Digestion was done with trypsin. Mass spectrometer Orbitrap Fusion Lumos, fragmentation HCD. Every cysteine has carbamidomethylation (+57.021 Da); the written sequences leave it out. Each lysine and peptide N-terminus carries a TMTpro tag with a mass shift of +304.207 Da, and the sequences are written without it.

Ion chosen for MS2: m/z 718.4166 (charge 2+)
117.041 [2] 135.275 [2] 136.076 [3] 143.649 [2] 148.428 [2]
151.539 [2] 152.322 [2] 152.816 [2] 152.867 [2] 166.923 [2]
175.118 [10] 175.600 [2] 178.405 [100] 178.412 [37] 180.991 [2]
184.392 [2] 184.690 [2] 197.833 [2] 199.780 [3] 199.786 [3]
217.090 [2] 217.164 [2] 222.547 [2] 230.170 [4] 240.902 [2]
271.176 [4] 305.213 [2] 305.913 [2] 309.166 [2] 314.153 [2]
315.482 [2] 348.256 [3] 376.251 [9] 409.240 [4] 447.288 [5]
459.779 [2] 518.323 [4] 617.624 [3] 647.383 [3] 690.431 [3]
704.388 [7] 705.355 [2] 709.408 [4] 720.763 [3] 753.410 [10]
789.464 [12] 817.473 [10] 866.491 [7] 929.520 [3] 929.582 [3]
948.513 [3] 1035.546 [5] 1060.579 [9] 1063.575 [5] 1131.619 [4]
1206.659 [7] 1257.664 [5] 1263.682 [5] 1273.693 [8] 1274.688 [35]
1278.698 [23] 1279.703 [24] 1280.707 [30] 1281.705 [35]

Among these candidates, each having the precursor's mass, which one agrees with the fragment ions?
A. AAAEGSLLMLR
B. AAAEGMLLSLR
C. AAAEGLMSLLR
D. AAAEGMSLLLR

C, namely AAAEGLMSLLR. Totals of matched b and y ions: 7 for A, 8 for B, 10 for C and 8 for D.

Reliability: almost certain, 99%
Interpreted peaks: 789.464 y7 | 175.118 y1 | 817.473 b6 | 1060.579 y10 | 376.251 b1 | 704.388 b5 | 447.288 b2 | 1035.546 b8 | 709.408 parent-18^2+ | 271.176 y2-17 | 518.323 b3 | 948.513 b7 | 348.256 a1 | 305.213 intact tag